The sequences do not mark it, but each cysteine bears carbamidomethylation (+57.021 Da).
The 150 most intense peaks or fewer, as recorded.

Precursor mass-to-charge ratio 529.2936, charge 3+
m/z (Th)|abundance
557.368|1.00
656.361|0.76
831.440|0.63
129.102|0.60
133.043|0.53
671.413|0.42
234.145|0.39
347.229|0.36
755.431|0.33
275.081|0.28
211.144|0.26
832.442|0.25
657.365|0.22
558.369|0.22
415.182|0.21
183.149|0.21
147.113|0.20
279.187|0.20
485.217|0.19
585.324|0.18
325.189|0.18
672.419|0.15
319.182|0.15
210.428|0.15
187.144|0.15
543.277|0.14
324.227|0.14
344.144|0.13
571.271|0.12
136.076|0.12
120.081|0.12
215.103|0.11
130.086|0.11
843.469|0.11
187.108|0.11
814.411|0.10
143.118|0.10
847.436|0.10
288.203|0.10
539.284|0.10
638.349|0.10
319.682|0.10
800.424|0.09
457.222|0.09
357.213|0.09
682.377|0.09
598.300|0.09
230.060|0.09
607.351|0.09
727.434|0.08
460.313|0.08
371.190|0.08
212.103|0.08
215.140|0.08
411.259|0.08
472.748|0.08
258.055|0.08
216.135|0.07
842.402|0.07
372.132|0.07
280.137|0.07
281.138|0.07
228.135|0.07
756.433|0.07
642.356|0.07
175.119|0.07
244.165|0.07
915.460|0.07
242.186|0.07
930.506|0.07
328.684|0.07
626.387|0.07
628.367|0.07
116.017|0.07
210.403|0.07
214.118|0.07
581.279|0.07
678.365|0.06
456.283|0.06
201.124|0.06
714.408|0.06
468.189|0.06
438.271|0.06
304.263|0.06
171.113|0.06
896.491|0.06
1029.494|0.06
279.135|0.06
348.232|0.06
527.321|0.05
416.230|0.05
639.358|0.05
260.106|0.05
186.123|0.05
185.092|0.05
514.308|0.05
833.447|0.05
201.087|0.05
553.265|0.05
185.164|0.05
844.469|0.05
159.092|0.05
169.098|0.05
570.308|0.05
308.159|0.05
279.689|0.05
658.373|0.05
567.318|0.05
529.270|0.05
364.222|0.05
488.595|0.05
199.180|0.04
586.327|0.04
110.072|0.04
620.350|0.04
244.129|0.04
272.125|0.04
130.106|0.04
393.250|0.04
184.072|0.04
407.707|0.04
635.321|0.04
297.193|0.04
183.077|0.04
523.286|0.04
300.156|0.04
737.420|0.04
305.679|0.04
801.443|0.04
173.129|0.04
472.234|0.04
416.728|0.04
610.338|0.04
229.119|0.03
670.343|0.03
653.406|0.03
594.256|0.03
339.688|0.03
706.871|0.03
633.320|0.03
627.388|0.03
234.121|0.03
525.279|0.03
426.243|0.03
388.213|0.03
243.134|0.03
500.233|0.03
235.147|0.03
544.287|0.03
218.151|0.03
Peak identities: y1-H2O (129.10); y1-NH3 (130.09); y1-H2O isotope (130.11); imm. C(cam) (133.04); internal AV-CO (143.12); y1 (147.11); internal AV (171.11); internal IS-CO (173.13); internal EA-H2O (183.08); internal PI-CO (183.15); internal DV-CO (187.11); internal EA (201.09); internal IS (201.12); internal PI (211.14); internal NP (212.10); internal DV (215.10); y2-H2O (216.14); internal VE (229.12); y2 (234.15); y2 isotope (235.15); b2 (242.19); internal KD (244.13); internal VC (260.11); internal CN (275.08); y5++ (279.19); y5++ isotope (279.69); internal VEA (300.16); internal PII (324.23); internal NPI (325.19); b6++ (328.68); internal DVE (344.14); y3 (347.23); y3 isotope (348.23); b3 (357.21); internal CNP (372.13); y7-NH3++ (407.71); internal PIIS (411.26); internal DVEA (415.18); b4-H2O (438.27); b4 (456.28); y4 (460.31); internal CNPI (485.22); precursor-H2O+++ (523.29); y5 (557.37); y5 isotope (558.37); b5-H2O (567.32); b5 (585.32); b5 isotope (586.33); a6 (628.37); b6-H2O (638.35); b6-H2O isotope (639.36); b6 (656.36); b6 isotope (657.37); b6 2nd isotope (658.37); y6 (671.41); y6 isotope (672.42); a7 (727.43); b7-H2O (737.42); b7 (755.43); b7 isotope (756.43); y7-NH3 (814.41); y7 (831.44); y7 isotope (832.44); y7 2nd isotope (833.45); b8 (915.46); y8 (930.51); b9 (1029.49)
Top hit: LKDVEAVCNPIISK
ID confidence: near certain
Other possibilities: none
Elemental formula: C69H120N18O22S
Theoretical neutral mass: 1584.8545 Da
Mass error: +2.8 ppm
Explained intensity: 67%
Bonds covered: 12 of 13
Source protein: Chaperonin protein BiP (TGGT1_311720, A0A125YJG4)
Protein's organism: Toxoplasma gondii
Residues the ladder does not order: L1-K2

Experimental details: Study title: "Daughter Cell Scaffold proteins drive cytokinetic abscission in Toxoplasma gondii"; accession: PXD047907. Sample organism: Toxoplasma gondii GT1. The study characterises Daughter Cell Scaffold proteins (DCS1, DCS2, PP2A-B2/DCS3) needed for cytokinetic abscission in Toxoplasma gondii tachyzoites. HA-tagged auxin-degradable strains and the parental Tir1 strain were used in anti-HA co-immunoprecipitations, with input and bound fractions analysed by mass spectrometry to find interacting partners. Tachyzoite lysates immunoprecipitated with anti-HA (Protein A beads); inputs urea/trypsin digested, IPs digested with iST kit (Trypsin/LysC); nanoLC C18 90 min gradient on Q Exactive HF, DDA top20 HCD. Sample conditions: material: tachyzoites. Peptides were produced with trypsin as the protease.